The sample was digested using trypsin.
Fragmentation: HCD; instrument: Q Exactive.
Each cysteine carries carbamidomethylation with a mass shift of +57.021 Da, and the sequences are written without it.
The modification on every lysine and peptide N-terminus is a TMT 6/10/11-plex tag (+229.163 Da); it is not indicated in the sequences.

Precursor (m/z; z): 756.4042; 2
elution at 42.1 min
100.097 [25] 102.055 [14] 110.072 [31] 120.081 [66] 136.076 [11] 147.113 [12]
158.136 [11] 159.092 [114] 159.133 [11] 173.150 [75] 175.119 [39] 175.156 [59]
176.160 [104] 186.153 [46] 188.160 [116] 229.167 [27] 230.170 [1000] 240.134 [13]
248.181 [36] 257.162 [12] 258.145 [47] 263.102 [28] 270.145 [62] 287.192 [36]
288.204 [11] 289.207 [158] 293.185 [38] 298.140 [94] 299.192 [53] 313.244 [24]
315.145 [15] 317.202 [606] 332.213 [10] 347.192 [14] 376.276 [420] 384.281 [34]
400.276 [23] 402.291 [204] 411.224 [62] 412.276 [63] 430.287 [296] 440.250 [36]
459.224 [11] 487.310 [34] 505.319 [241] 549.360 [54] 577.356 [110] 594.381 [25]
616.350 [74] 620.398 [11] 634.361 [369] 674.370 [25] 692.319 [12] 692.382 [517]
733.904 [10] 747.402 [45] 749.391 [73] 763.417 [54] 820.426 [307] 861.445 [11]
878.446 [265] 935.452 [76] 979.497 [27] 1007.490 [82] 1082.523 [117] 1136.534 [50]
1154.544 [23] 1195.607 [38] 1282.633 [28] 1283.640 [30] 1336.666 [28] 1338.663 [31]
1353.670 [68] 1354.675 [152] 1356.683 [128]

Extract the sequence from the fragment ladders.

In neutral form, the 2+ precursor at m/z 756.4042 has a mass of 1510.794 Da.

y ladder (C-terminus first), start = water + proton (19.018):
y1 376.276: +357.258 = K(+229.16)
y2 505.319: +129.043 = E
y3 634.361: +129.042 = E
y4 749.391: +115.030 = D
y5 820.426: +71.035 = A
y6 935.452: +115.026 = D
y7 1082.523: +147.071 = F
y8 1195.607: +113.084 = L/I
From the end of the y ladder to the whole peptide (MH+): 316.19 = S with the terminal +229.16

b series, N-terminal residue first, counted from a proton (1.007):
b1 317.202: +316.195 = S with the terminal +229.16
b2 430.287: +113.085 = L/I
b3 577.356: +147.069 = F
b4 692.382: +115.026 = D
b5 763.417: +71.035 = A
b6 878.446: +115.029 = D
b7 1007.490: +129.044 = E
b8 1136.534: +129.044 = E
Last b -> MH+ - H2O (whole peptide): 357.26 = K(+229.16)

Peptide match SIFDADEEK; calc. mass 1510.792 Da. The masses do not tell L from I, so that choice is not read from the ladders.

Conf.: secure
Explained peaks: imm E 102.055 | imm F 120.081 | whole tag 230.170 | internal-FD 263.102 | a1 289.207 | b1 317.202 | y1 376.276 | a2 402.291 | b2-H2O 412.276 | b2 430.287 | y6-H2O^2 459.224 | y2-H2O 487.310 | y2 505.319 | a3 549.360 | b3 577.356 | y3-H2O 616.350 | y3 634.361 | b4-H2O 674.370 | b4 692.382 | p-H2O^2 747.402 | y4 749.391 | b5 763.417 | y5 820.426 | b6 878.446 | y6 935.452 | a7 979.497 | b7 1007.490 | y7 1082.523 | b8 1136.534 | y8 1195.607